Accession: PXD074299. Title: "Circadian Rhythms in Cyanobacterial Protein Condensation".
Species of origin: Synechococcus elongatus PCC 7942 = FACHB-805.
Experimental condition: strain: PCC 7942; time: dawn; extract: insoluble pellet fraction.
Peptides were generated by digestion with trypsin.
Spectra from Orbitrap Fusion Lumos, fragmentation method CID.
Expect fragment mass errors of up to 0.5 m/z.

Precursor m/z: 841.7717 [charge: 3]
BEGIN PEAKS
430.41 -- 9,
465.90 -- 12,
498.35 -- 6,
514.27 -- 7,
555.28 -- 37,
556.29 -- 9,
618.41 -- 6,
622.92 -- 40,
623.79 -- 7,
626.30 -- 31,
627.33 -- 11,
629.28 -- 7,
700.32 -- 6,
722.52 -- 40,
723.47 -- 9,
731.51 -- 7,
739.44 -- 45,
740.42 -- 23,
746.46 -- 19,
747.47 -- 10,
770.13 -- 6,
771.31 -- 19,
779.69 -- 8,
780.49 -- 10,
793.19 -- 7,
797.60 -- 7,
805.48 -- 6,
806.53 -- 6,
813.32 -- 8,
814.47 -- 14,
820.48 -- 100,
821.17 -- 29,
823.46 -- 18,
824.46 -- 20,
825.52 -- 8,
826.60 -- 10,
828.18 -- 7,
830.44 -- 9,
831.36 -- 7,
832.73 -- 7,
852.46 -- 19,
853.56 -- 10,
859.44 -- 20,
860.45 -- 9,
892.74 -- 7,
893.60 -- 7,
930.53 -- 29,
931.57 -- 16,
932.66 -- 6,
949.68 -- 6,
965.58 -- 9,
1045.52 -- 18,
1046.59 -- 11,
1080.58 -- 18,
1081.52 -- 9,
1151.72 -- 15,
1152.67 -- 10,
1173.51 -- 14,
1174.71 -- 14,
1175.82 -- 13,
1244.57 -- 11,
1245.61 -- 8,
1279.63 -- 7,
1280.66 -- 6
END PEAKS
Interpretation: [+229.1629]-DLC[+57.0215]QLADQAQADLILAGWHR
Chance of being right: 99%
Could also be: none
Mods: a TMT 6/10/11-plex tag on the N-terminus and carbamidomethylation on C3
Molecular formula: C107[13C]4H176N31[15N]O33S
Monoisotopic mass: 2522.2903 Da
Backbone bonds with an ion: 15 of 19
Peak identities: b5++ or a2 (430.41); b6++ (465.90); y3 (498.35); y4 (555.28); y4 isotope (556.29); b3 (618.41); b9++ (622.92); y5 (626.30); y5 isotope (627.33); b11++ (722.52); y6 (739.44); y6 isotope (740.42); b4 (746.46); b4 isotope (747.47); y14++ (797.60); y7 (852.46); y7 isotope (853.56); b5 (859.44); b5 isotope (860.45); b6 (930.53); b6 isotope (931.57); b15++ (949.68); y8 (965.58); b7 (1045.52); b7 isotope (1046.59); y9 (1080.58); y9 isotope (1081.52); y10 (1151.72); y10 isotope (1152.67); b8 (1173.51); b9 (1244.57); b9 isotope (1245.61); y11 (1279.63); y11 isotope (1280.66)